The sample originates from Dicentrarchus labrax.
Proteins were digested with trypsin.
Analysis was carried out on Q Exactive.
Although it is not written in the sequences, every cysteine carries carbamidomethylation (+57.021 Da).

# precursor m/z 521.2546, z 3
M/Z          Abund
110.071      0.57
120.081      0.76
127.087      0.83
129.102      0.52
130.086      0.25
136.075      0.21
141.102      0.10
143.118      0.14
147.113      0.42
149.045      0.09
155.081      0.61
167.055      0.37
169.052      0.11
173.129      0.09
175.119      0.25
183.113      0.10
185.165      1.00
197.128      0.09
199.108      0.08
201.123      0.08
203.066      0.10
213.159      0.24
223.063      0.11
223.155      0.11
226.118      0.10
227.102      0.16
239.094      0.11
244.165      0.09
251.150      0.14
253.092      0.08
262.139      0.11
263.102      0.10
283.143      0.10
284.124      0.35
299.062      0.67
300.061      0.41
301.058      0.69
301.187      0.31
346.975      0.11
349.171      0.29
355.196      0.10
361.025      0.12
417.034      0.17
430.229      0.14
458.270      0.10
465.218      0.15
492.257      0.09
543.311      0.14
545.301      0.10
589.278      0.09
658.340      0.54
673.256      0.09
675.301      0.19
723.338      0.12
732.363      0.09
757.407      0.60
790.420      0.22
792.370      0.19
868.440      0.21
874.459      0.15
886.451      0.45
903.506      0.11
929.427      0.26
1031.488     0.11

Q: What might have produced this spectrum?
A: LVGDFTHDQTVSDK
Match probability: 0.99

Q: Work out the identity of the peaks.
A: 147.113: y1, 262.139: y2, 349.171: y3, 792.370: y7, 929.427: y8, 465.218: y8^2, 589.278: y10^2, 675.301: y12^2, 213.159: b2, 129.102: y1-H2O, 130.086: y1-NH3, 430.229: y4-H2O, 185.165: a2, 110.071: H immonium, 120.081: F immonium

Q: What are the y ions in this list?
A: y1, y2, y3, y7, y8, y10 and y12.